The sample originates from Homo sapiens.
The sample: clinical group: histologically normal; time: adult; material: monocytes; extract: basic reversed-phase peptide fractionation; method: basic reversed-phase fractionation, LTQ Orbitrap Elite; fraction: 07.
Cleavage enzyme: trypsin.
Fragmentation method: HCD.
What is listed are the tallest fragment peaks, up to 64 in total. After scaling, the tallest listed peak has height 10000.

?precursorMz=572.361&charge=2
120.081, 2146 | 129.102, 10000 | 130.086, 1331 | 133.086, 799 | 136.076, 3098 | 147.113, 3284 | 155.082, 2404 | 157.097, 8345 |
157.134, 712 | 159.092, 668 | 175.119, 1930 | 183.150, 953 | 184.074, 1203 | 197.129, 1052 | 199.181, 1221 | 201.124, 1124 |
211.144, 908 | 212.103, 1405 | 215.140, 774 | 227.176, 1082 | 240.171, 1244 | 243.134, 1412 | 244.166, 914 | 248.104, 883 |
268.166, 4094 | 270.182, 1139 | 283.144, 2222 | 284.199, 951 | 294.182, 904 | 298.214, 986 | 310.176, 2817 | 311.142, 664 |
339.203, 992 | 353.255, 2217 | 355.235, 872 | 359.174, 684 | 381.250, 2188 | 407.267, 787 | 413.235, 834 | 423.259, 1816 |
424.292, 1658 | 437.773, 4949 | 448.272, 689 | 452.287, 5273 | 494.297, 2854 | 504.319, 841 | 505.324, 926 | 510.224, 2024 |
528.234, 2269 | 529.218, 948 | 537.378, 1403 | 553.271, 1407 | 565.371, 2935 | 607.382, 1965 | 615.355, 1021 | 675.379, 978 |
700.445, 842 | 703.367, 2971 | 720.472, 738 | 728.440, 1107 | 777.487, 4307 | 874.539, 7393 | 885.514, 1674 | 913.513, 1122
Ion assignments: y1 +K 147.113 | y2 +Y 310.176 | y3 +L 423.259 | y4 +A 494.297 | y5 +L 607.382 | y6 +I 720.472 | y7 +G 777.487 | y8 +P 874.539 | y8²⁺ 437.773 | b1 +(carb)-L 157.097 | b2 +L 270.182 | y1-NH3 130.086 | a1 129.102 | internal-PG 155.082 | internal-LP-CO 183.150 | internal-IL-CO 199.181 | internal-LP 211.144 | internal-IL 227.176 | internal-LPG 268.166 | internal-GIL 284.199 | internal-ILA 298.214 | internal-GILA 355.235 | internal-LPGI 381.250 | internal-PGILA 452.287 | internal-PGILAL 565.371 | Imm-Y 136.076
Proposed peptide: (carb)-LLPGILALYK
Match probability: 0.99
Modifications: carbamylation on the N-terminus | Chemical formula: C56H94N12O13 | Calculated mass: 1142.7063 Da | Explained intensity: 62% | Source protein: Maestro heat-like repeat-containing protein family member 1 (MROH1, Q8NDA8) | Position in protein: 266-275 | Species: Homo sapiens | Observed mass: 1142.707 Da | Order not shown by the fragments: none